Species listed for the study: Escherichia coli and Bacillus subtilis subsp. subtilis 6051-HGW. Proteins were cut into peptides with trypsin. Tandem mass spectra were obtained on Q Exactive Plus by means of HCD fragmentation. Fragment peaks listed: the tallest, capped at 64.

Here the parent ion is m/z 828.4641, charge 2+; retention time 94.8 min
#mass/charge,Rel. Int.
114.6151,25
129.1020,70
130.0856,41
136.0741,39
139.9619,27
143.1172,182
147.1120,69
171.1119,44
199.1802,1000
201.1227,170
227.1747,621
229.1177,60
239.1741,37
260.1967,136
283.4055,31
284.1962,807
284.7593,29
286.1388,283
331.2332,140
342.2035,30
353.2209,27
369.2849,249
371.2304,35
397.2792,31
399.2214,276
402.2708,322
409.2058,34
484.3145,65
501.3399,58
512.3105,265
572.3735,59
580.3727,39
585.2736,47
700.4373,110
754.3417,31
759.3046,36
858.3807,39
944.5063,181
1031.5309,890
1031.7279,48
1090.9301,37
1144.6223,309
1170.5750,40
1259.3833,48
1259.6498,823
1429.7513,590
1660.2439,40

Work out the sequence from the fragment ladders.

Precursor record: m/z 828.4641 | charge 2+ | neutral mass 1654.914 Da.

y ions, from the C-terminus, starting at water plus a proton (19.018):
y1 147.1120: +128.0942 = K
y2 260.1967: +113.0847 = L/I
y3 331.2332: +71.0365 = A
y4 402.2708: +71.0376 = A
y5 501.3399: +99.0691 = V
y6 572.3735: +71.0336 = A
y7 700.4373: +128.0638 = Q
y9 944.5063: +244.0690 = possibly D + E, or M(+15.99) + P
y10 1031.5309: +87.0246 = S
y11 1144.6223: +113.0914 = L/I
y12 1259.6498: +115.0275 = D
y14 1429.7513: +170.1015 = possibly A + V, or G + L/I
Step from the final y ion to the whole peptide (MH+): 226.17 = maybe L/I + L/I

b ions read from the N-terminal end; the starting point is a proton (1.007):
b2 227.1747: +226.1674 = maybe L/I + L/I
b3 284.1962: +57.0215 = G
b4 397.2792: +113.0830 = L/I
b5 512.3105: +115.0313 = D

That gives <gap 226.1674>GLDLS<gap 244.0690>QAVAALK; these steps do not settle the rest. Each L may be isoleucine.

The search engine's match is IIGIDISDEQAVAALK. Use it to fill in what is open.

II weighs 226.168, for the gap of 226.1674.
DE weighs 244.070, for the gap of 244.0690.
Peptide mass: 1654.914 Da (calculated).

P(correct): 0.99
Fragment annotation:
129.1020 y1-H2O
130.0856 y1-NH3
143.1172 IG-CO internal
147.1120 y1
171.1119 IG internal
199.1802 a2
201.1227 IS internal
227.1747 b2
229.1177 ID internal
260.1967 y2
284.1962 b3
286.1388 GID internal
331.2332 y3
342.2035 IDI internal
369.2849 a4
397.2792 b4
399.2214 IGID internal
402.2708 y4
484.3145 y5-NH3
501.3399 y5
512.3105 b5
572.3735 y6
700.4373 y7
944.5063 y9
1031.5309 y10
1144.6223 y11
1259.6498 y12
1429.7513 y14